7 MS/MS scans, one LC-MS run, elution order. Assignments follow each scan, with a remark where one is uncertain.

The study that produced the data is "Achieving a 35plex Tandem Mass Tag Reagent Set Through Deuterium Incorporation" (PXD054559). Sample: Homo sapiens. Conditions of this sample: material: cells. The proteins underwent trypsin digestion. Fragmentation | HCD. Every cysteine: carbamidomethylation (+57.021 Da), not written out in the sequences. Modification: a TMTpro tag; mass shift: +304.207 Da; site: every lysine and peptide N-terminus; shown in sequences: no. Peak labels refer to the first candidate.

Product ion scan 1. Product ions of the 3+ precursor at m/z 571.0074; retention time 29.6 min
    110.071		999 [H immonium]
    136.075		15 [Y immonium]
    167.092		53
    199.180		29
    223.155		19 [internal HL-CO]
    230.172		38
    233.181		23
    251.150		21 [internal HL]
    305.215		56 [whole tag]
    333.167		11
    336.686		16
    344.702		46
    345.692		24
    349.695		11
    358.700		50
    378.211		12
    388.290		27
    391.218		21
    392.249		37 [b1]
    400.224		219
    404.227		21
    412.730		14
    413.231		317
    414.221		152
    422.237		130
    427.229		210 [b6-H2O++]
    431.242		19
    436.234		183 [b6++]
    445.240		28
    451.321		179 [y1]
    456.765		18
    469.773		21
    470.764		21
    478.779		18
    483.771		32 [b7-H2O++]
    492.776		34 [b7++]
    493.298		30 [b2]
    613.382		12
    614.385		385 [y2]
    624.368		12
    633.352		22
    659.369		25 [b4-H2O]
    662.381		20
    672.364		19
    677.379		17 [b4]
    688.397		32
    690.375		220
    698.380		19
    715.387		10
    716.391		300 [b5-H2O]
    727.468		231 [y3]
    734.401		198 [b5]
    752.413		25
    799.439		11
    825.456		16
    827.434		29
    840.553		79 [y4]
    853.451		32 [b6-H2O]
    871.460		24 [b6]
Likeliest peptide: STT[Dehydrated]TGHLIYK (prob. 0.40) or STTT[Dehydrated]GHLIYK (prob. 0.40) or anything else (prob. 0.20)
Too few site-determining ions to place the modification firmly.

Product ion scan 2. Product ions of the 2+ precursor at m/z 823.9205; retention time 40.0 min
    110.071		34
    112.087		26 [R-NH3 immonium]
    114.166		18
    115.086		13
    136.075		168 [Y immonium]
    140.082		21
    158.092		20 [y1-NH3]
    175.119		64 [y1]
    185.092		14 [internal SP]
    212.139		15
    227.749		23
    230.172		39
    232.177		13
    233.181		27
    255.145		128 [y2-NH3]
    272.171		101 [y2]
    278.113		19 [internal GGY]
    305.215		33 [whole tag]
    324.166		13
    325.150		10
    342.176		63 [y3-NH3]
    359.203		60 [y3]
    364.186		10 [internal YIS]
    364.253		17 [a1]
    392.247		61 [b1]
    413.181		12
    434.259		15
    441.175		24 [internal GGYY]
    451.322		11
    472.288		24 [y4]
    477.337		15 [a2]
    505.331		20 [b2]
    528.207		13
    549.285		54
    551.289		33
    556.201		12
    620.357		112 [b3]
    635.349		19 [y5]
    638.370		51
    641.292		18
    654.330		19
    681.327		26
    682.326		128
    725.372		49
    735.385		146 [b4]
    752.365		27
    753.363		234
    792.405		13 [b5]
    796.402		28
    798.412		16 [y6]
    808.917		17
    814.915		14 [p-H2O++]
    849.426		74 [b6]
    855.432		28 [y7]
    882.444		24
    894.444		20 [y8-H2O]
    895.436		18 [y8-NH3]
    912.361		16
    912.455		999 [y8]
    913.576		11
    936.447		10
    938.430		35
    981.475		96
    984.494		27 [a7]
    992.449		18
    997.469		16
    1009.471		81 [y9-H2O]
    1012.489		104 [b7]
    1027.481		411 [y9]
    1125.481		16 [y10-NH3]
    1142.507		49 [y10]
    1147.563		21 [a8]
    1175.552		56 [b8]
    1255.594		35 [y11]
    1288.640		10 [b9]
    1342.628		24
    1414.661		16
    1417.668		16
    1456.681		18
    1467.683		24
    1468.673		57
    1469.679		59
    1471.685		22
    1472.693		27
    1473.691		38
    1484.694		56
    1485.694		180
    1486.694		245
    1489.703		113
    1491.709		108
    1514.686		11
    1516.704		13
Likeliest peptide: SLDN[Deamidated]GGYYISPR (prob. 0.99)
Modified residues: deamidation on N4 | Theoretical neutral mass: 1645.8272 Da | Matched intensity: 58% | Protein match: Tyrosine-protein kinase Lyn (LYN, P07948) | Organism: Homo sapiens

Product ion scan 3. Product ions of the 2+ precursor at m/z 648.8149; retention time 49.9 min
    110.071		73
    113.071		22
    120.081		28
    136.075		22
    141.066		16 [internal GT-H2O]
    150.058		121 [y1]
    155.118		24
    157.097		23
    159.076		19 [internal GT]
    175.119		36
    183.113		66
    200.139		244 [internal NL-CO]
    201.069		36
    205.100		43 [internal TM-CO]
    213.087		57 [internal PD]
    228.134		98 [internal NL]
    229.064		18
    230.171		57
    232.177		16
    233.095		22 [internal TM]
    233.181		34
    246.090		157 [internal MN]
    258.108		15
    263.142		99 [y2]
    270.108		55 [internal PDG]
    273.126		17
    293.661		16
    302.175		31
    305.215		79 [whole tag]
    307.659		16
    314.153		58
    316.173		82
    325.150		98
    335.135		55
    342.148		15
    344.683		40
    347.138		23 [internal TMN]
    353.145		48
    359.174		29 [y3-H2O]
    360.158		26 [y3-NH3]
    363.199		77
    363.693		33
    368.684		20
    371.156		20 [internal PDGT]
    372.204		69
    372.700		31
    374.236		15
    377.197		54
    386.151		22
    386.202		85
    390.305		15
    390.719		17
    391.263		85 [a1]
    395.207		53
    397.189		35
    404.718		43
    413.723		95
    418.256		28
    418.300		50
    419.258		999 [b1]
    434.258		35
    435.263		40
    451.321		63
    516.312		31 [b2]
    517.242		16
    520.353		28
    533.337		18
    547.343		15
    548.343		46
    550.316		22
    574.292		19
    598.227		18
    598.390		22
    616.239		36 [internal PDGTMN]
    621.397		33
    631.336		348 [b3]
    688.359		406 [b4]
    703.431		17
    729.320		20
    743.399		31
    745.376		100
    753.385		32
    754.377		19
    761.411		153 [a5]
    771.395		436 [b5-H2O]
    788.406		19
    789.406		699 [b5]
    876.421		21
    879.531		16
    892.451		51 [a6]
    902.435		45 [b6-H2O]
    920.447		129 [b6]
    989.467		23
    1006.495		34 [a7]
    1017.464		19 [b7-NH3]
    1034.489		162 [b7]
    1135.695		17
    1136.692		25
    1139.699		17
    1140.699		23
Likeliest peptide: NPDGTMNLM (prob. 0.99)
Modified residues: only the fixed ones | Theoretical neutral mass: 1295.6174 Da | Matched intensity: 66% | Protein match: SUMO-conjugating enzyme UBC9 (UBE2I, P63279) | Organism: Homo sapiens

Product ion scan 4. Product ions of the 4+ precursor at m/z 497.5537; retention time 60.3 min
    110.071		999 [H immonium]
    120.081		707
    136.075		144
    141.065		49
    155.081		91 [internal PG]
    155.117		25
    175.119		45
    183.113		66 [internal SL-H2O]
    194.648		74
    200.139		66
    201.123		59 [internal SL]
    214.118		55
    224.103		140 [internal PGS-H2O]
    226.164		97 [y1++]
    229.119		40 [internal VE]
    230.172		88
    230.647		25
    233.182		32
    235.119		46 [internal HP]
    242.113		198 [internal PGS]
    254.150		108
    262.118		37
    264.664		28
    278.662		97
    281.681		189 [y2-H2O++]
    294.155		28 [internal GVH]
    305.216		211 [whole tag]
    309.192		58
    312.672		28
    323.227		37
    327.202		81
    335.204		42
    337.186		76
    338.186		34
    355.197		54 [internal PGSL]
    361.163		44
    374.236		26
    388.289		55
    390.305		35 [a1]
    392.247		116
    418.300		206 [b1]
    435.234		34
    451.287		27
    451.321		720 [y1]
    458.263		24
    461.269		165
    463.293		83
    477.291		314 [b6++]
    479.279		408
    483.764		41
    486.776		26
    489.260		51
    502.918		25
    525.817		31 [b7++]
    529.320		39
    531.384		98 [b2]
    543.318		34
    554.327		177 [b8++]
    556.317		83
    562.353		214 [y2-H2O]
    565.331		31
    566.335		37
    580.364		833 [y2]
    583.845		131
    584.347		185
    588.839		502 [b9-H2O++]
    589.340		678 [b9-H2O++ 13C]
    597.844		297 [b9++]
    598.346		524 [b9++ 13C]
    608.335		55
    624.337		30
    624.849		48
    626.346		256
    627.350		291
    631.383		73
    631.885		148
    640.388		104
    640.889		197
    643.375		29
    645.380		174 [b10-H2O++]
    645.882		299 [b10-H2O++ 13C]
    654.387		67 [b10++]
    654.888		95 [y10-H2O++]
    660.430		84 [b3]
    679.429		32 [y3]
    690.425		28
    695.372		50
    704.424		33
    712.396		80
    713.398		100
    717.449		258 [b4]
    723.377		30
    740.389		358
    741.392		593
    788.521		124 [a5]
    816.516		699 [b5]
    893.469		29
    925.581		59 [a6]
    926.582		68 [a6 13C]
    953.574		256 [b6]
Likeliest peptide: LIEGVHPGSLVEK isolated at M+1 (prob. 0.99)
Modified residues: only the fixed ones | Theoretical neutral mass: 1985.1807 Da | Matched intensity: 60% | Protein match: Stromal interaction molecule 1 (STIM1, Q13586) | Organism: Homo sapiens

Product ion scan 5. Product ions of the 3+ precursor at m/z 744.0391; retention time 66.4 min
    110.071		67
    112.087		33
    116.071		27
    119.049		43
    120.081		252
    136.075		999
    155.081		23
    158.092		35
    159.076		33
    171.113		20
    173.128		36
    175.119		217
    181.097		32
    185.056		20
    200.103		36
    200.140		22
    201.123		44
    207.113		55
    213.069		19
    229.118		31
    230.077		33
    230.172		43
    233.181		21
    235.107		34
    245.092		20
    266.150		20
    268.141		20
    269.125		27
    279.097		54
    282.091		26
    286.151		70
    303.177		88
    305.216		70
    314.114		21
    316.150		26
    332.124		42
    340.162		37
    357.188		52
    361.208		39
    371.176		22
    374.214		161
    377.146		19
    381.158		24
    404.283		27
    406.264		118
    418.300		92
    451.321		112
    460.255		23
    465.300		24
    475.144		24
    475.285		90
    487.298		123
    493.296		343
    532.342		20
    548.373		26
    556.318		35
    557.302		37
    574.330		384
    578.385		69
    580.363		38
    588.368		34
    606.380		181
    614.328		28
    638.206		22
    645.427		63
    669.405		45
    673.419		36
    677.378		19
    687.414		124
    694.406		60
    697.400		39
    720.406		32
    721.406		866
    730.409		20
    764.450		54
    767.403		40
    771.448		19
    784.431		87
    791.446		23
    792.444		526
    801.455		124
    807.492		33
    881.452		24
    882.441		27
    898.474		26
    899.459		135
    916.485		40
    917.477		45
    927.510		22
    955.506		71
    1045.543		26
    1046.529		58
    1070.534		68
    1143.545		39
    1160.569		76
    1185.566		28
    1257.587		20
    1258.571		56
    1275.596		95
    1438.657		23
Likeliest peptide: no confident match

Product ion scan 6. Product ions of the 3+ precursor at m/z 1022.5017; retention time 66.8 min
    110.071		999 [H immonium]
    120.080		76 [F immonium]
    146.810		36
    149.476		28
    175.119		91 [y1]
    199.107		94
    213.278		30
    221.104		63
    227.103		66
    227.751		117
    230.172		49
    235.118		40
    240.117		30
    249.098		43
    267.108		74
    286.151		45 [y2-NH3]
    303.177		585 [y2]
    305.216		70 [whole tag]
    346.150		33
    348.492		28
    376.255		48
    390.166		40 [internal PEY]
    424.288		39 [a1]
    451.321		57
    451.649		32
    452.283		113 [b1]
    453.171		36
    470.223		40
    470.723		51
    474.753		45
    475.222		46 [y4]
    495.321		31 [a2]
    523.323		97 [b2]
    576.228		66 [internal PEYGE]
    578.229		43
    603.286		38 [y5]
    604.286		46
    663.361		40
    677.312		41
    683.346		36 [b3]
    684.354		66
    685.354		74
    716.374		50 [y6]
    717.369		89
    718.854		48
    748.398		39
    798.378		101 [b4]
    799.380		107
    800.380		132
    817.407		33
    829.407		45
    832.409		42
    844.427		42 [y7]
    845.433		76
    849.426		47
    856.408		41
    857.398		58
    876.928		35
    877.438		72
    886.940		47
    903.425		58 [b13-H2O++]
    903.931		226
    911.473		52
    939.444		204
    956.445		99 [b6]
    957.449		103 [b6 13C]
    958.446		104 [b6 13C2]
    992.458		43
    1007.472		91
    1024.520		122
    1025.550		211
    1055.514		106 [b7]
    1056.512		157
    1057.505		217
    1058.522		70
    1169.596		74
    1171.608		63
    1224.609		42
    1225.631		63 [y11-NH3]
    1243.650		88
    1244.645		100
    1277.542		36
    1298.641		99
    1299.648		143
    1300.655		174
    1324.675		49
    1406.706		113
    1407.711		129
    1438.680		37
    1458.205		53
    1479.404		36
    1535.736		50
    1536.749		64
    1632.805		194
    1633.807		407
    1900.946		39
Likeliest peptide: FACN[Deamidated]GTVIEHPEYGEVIQLQGDQR (prob. 0.75) or FACNGTVIEHPEYGEVIQ[Deamidated]LQGDQR (prob. 0.10) or anything else (prob. 0.15)
Too few site-determining ions to place the modification firmly.

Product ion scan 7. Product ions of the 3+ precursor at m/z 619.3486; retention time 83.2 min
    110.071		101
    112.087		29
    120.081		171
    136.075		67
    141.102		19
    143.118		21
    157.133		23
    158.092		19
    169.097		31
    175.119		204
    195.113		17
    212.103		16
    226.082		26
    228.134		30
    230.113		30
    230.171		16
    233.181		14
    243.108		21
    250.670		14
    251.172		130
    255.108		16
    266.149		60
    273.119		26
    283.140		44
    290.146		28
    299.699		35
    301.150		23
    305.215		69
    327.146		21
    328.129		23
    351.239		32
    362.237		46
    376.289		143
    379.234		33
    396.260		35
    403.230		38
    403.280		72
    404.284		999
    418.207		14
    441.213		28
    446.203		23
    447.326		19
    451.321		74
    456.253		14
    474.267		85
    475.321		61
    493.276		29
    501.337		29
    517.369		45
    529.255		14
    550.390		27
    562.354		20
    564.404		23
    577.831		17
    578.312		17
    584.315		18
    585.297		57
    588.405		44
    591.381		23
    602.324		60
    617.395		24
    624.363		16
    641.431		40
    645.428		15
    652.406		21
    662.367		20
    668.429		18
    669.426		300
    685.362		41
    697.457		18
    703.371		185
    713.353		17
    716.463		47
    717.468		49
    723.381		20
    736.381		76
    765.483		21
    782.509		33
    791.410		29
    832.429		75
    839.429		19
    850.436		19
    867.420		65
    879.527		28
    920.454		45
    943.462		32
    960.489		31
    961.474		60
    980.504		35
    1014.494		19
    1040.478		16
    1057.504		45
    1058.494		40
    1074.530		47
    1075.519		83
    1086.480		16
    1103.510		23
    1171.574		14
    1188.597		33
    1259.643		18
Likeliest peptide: unknown